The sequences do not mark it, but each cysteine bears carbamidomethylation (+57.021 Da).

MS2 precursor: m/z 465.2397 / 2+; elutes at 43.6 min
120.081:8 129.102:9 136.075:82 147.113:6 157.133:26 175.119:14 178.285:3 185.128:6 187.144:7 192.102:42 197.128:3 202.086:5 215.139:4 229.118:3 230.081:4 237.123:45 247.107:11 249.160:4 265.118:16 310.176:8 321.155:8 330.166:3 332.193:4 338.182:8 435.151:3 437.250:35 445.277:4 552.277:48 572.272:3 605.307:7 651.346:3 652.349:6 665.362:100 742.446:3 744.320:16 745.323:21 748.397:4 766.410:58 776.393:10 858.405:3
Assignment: YTLDVYR [99%]
Modifications: none
Elemental formula: C43H64N10O13
Monoisotopic mass: 928.4654 Da
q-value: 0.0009
Organism: Homo sapiens
Observed mass: 928.465 Da
Peptide ends: one end was not made by the enzyme
Annotation: 175.119 = y1 +R | 338.182 = y2 +Y | 437.250 = y3 +V | 552.277 = y4 +D | 665.362 = y5 +L | 766.410 = y6 +T | 265.118 = b2 +YT | 321.155 = y2-NH3 | 748.397 = y6-H2O | 247.107 = b2-H2O | 237.123 = a2 | 187.144 = int. TL-CO | 197.128 = int. TL-H2O | 215.139 = int. TL | 229.118 = int. LD | 330.166 = int. TLD | 136.075 = imm Y

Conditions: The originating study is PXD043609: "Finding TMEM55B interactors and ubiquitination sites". The material is from Homo sapiens. The sample: strain: U2OS; material: cells; genotype: overexpression of TMEM55B-GFP; extract: GFP immunoprecipitation, gel bands. enzyme=trypsin. Tandem mass spectra were obtained on Orbitrap Fusion Lumos by means of HCD fragmentation.